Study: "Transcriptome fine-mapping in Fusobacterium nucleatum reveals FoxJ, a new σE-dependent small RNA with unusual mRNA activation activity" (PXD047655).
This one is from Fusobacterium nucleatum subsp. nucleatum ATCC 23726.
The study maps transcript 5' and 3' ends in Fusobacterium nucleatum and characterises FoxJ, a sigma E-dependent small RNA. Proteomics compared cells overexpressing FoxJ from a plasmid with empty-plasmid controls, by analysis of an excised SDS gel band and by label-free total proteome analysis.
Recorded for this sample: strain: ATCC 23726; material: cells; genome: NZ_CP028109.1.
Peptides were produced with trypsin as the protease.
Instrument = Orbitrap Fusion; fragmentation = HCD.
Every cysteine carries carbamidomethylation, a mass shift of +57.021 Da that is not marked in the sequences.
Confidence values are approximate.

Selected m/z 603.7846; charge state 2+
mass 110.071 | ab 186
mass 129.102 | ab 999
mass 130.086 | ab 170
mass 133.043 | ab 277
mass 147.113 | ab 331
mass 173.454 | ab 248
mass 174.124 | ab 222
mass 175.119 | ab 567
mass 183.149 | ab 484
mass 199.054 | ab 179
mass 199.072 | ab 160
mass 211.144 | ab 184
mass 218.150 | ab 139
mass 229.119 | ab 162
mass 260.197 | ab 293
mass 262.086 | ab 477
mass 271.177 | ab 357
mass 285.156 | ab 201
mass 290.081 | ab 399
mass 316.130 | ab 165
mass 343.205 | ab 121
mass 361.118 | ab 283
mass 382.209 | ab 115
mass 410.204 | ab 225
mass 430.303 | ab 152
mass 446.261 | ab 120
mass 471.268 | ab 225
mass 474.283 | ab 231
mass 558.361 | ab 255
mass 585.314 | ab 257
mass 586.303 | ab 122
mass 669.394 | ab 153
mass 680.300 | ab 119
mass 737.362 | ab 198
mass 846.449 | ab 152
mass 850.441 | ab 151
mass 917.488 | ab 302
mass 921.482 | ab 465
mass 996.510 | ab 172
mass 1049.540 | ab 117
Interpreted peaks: y1-H2O = 129.102, a2 = 262.086, b2 = 290.081, y1 = 147.113, y9 = 917.488, y2 = 260.197, b3 = 361.118, a1 = 133.043, y6 = 558.361, y1-NH3 = 130.086, y7-NH3 = 669.394, y8 = 846.449, y4 = 430.303
Top candidate: CEACQGAGILK
Est. probability: 99%
Alternative assignments: none
Modified residues: only the fixed ones; Monoisotopic mass: 1205.5533 Da; Matched intensity: 42%; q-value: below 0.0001; From protein: UvrABC system protein A (uvrA, D5RCJ7); Location: 755-765; Organism: Fusobacterium nucleatum; Neutral mass: 1205.555 Da; Residues the ladder does not order: C1-E2, C4-Q5, G6-A7, G8-I9